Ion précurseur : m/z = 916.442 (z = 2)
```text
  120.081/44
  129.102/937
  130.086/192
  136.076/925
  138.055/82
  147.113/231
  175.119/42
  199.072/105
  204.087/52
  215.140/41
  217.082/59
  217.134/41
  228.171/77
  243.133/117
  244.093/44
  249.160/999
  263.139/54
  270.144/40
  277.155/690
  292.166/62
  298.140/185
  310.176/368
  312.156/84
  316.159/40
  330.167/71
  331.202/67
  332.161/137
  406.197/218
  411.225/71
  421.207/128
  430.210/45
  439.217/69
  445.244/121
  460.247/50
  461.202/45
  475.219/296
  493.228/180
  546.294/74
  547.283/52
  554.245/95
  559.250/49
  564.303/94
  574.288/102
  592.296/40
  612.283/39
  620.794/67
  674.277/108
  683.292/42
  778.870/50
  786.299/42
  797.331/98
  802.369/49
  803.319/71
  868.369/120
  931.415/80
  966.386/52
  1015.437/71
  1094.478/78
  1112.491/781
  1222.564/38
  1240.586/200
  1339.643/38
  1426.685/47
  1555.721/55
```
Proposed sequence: YLESVKPFANEDEYK, probability 0.99
Modifications: none | Formula: C84H122N18O28 | Matched intensity: 84% | Bonds covered: 13 of 14 | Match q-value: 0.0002 | Source protein: Peroxisomal carnitine O-octanoyltransferase (Crot, Q9DC50) | Position in protein: 35-49
Assignments:
```text
  120.081/44 <imm(F)>
  129.102/937 <y1-H2O>
  130.086/192 <y1-NH3>
  136.076/925 <imm(Y)>
  138.055/82 <?>
  147.113/231 <y1>
  175.119/42 <?>
  199.072/105 <int. ES-H2O>
  204.087/52 <?>
  215.140/41 <int. LE-CO>
  217.082/59 <int. ES>
  217.134/41 <?>
  228.171/77 <int. VK>
  243.133/117 <int. LE>
  244.093/44 <int. NE>
  249.160/999 <a2>
  263.139/54 <?>
  270.144/40 <?>
  277.155/690 <b2>
  292.166/62 <y2-H2O>
  298.140/185 <?>
  310.176/368 <y2>
  312.156/84 <int. LES-H2O>
  316.159/40 <?>
  330.167/71 <int. LES>
  331.202/67 <?>
  332.161/137 <?>
  406.197/218 <b3>
  411.225/71 <?>
  421.207/128 <y3-H2O>
  430.210/45 <int. PFAN>
  439.217/69 <y3>
  445.244/121 <?>
  460.247/50 <?>
  461.202/45 <?>
  475.219/296 <b4-H2O>
  493.228/180 <b4>
  546.294/74 <?>
  547.283/52 <?>
  554.245/95 <y4>
  559.250/49 <int. PFANE>
  564.303/94 <a5>
  574.288/102 <b5-H2O>
  592.296/40 <b5>
  612.283/39 <y10-NH3 2+>
  620.794/67 <y10 2+>
  674.277/108 <int. PFANED>
  683.292/42 <y5>
  778.870/50 <?>
  786.299/42 <?>
  797.331/98 <y6>
  802.369/49 <?>
  803.319/71 <?>
  868.369/120 <y7>
  931.415/80 <?>
  966.386/52 <?>
  1015.437/71 <y8>
  1094.478/78 <y9-H2O>
  1112.491/781 <y9>
  1222.564/38 <y10-H2O>
  1240.586/200 <y10>
  1339.643/38 <y11>
  1426.685/47 <y12>
  1555.721/55 <y13>
```

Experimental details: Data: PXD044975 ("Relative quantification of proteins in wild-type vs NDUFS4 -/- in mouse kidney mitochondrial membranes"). Organism of origin: Mus musculus. Conditions of this sample: material: kidney mitochondrial membranes; genotype: wild type; health: healthy; time: age 4-5 weeks. The proteins had been digested by trypsin. MS/MS on Q Exactive HF, fragmentation by HCD.